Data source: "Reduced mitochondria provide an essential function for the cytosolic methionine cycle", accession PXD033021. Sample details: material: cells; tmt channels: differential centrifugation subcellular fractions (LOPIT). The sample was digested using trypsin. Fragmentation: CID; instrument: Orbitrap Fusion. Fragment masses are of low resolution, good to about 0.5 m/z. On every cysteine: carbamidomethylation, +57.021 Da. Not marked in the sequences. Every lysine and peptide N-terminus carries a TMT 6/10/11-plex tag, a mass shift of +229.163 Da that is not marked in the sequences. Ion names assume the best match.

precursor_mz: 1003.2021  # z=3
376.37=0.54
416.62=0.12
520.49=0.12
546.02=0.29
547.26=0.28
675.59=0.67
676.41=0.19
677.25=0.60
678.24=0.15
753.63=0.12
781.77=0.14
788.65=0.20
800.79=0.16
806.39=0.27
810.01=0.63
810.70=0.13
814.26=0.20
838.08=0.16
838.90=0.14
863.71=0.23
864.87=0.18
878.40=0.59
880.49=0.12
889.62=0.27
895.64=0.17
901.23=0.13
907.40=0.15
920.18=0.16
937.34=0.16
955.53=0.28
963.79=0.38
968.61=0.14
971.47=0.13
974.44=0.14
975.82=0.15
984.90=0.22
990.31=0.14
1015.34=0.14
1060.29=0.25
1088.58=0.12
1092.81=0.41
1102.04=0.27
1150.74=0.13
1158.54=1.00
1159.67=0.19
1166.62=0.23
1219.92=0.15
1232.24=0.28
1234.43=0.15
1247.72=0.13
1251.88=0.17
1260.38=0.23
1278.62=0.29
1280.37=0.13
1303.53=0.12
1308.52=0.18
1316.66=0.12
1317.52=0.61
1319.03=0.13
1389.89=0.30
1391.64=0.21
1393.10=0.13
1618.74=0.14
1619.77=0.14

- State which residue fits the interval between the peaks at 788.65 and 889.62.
  A gap of 100.97 fits threonine (T), residue mass 101.05.

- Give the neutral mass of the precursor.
  In daltons, 3006.584, from (m/z − 1.00728) × 3.

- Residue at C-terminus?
  K = lysine.

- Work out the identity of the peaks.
  376.37 y1+ +K | 675.59 y4+ +EGL | 788.65 y5+ +I | 889.62 y6+ +T | 1219.92 y9+ +NDT | 1389.89 y11+ +GL | 963.79 b7+ | 1278.62 b10+ +DTV | 1391.64 b11+ +L | 753.63 b12++ +N | 1618.74 b13+ +L | 810.01 b13++ | 1060.29 b18++ | 1260.38 b22++ | 1316.66 b23++ +L | 1158.54 b20-H2O++ | 1088.58 y18++ or y8-NH3+ | 676.41 y4+ M+1 | 1619.77 b13+ M+1

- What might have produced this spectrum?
  VSMPGMMDTVLNLGLNDTTIEGLK (99%)

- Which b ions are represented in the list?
  b7, b10, b11, b12, b13, b18, b22 and b23.

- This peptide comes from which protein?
  Pyruvate, phosphate dikinase (PPDK, A0SNX6), residues 92 to 115.

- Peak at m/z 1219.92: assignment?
  The peak at m/z 1219.92 is y9+: the last 9 residues (NDTTIEGLK), charge 1+.